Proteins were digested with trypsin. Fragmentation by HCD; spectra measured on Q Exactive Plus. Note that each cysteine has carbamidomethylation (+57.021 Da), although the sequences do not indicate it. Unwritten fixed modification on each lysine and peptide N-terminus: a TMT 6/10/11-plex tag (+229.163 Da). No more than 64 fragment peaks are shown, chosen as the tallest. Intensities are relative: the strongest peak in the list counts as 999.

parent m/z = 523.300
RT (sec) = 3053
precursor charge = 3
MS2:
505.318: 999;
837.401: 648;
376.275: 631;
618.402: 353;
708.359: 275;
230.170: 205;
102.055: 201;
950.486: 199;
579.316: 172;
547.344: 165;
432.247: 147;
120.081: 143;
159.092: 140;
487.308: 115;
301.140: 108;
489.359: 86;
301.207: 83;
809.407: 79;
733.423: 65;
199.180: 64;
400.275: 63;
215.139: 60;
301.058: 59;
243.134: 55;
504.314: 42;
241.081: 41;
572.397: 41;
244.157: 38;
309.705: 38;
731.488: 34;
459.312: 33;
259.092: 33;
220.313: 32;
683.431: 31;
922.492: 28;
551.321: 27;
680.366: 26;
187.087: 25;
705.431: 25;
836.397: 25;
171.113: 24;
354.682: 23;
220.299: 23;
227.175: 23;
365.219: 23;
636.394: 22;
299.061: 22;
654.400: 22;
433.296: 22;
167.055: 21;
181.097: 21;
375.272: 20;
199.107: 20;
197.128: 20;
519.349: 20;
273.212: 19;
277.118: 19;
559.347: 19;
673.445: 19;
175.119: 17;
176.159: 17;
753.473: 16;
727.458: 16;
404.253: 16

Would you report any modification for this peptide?
No, nothing to report.

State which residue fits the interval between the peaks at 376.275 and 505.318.
Here the gap is 129.043, a match for glutamate (E) with its residue mass of 129.043.

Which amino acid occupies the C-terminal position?
Lysine (K).

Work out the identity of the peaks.
102.06	immonium E
120.08	immonium F
199.18	internal LI-CO
215.14	internal EL-CO
227.18	internal LI
230.17	intact tag
241.08	internal EE-H2O
243.13	internal EL
244.16	y2-H2O++
259.09	internal EE
273.21	a1
277.12	internal FE
301.21	b1
309.71	y3++
376.28	y1
404.25	a2
432.25	b2
487.31	y2-H2O
505.32	y2
551.32	a3
579.32	b3
618.40	y3
680.37	a4
708.36	b4
731.49	y4
809.41	a5
837.40	b5
922.49	a6
950.49	b6

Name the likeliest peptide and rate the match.
AMFEELIEK
Posterior probability: 0.99